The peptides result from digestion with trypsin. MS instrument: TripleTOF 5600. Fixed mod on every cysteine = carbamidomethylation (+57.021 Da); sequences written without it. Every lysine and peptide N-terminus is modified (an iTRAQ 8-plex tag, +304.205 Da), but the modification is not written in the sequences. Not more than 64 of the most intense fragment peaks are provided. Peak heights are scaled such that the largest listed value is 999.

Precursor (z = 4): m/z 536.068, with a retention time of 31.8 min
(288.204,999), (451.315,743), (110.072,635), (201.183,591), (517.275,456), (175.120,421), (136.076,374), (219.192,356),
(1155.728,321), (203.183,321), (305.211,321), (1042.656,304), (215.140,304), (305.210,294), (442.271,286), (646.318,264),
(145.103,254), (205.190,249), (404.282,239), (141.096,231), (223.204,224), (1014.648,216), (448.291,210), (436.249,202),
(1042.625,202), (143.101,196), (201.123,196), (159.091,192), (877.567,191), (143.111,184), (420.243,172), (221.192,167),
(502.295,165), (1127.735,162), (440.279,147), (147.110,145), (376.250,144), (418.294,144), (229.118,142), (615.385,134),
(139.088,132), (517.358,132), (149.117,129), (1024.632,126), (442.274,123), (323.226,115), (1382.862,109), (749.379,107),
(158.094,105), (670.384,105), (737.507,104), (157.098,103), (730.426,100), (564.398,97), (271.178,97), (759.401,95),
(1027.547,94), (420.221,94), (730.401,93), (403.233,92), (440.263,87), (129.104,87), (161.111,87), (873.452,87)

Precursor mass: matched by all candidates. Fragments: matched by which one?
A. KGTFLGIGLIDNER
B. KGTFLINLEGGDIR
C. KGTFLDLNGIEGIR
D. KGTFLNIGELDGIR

Option B, KGTFLINLEGGDIR. The b and y ions that match come to 8 for A, 12 for B, 7 for C and 8 for D.

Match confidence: 0.99
Identified fragments: 288.204 -> y2, 517.275 -> y5, 175.120 -> y1, 1155.728 -> b5, 305.211 -> tag ion, 1042.656 -> b4, 646.318 -> y6, 448.291 -> b3^2, 877.567 -> b3-H2O, 1024.632 -> b4-H2O, 1382.862 -> b7, 158.094 -> y1-NH3, 737.507 -> b1, 271.178 -> y2-NH3, 759.401 -> y7, 403.233 -> y3, 873.452 -> y8